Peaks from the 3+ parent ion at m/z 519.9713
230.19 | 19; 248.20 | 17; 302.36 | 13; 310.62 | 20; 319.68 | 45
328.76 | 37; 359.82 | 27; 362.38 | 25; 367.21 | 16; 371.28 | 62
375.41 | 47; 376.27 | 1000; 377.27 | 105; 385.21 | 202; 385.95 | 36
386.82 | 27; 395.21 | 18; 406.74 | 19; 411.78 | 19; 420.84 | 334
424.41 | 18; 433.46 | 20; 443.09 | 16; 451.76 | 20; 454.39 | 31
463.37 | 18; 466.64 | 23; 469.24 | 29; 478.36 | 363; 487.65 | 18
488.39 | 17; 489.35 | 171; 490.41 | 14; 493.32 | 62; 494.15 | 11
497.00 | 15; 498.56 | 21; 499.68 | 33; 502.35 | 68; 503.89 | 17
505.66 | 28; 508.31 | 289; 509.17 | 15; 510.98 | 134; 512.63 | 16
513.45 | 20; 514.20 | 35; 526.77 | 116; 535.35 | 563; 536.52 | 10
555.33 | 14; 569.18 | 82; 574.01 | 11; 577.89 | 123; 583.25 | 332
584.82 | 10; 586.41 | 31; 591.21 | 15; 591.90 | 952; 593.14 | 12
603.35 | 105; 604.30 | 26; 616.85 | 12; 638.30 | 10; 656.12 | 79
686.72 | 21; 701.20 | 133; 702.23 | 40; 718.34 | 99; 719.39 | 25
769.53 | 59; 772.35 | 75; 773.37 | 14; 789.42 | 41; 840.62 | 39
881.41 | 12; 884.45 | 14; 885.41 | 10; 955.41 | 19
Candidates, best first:
1. [TMT6plex]-HTSTLADNIK[TMT6plex], probability 0.99
Mods: a TMT 6/10/11-plex tag on the N-terminus and a TMT 6/10/11-plex tag on K10; Monoisotopic mass: 1556.8928 Da; Mass error: -0.5 ppm; Matched intensity: 70%; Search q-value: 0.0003; Protein: Protein LEG1 homolog (LEG1, Q6P5S2); Position in protein: 211-220; Species: Homo sapiens; Precursor neutral mass: 1556.892 Da; Residues whose order the peaks leave open: H1-S3
Marked peaks:
ion	m/z
b4^2	328.76
y4^2	359.82
y1	376.27
y1 M+1	377.27
b5^2	385.21
b6^2	420.84
b7-18^2	469.24
b7^2	478.36
y2	489.35
y2 M+1	490.41
y7^2	502.35
b8-17^2 or b8-18^2	526.77
b8^2	535.35
b9-18^2 or b9-17^2	583.25
y3-17	586.41
b9^2	591.90
y3	603.35
y3 M+1	604.30
y4	718.34
y4 M+1	719.39
b5	769.53
y5	789.42

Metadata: Organism(s): Homo sapiens. Sample conditions: material: bronchoalveolar lavage fluid supernatant; mixed groups: active TB pretreatment and end of treatment in one TMT set; extract: albumin and IgG depleted, C18 StageTip fractionated peptides; fraction: fraction 5. Protease: trypsin. Spectra were acquired by CID fragmentation; the instrument was Orbitrap Fusion Lumos. Fragment tolerance: 0.5 m/z.